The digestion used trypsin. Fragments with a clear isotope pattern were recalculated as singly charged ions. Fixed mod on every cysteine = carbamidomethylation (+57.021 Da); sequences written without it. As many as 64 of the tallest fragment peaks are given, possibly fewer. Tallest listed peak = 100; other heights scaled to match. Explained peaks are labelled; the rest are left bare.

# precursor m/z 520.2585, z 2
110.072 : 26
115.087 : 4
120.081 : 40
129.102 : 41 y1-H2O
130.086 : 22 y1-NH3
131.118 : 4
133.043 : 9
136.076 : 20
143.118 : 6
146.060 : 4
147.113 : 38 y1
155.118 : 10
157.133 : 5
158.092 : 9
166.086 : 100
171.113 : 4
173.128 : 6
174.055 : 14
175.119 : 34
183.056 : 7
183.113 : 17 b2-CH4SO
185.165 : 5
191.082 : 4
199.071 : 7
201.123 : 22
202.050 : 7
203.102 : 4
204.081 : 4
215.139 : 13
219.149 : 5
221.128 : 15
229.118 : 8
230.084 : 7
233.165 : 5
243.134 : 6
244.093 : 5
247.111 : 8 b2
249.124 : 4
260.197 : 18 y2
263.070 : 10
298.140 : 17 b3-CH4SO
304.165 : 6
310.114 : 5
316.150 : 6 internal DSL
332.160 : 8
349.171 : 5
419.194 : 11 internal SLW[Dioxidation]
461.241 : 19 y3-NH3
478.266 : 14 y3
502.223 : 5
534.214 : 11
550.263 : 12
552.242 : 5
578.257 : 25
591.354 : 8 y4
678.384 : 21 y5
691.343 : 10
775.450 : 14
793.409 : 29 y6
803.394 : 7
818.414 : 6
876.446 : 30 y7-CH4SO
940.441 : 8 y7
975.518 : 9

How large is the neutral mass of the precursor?
Using (m/z − 1.00728) × 2, the mass is 1038.502 Da.

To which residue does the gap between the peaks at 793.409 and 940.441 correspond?
Gap of 147.032 observed, consistent with residue mass 147.035 for methionine (M) with oxidation.

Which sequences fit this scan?
1. VM[Oxidation]DSLW[Dioxidation]LK (0.90)

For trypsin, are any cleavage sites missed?
Missed sites: 0.

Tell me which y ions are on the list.
y1, y2, y3, y4, y5, y6 and y7.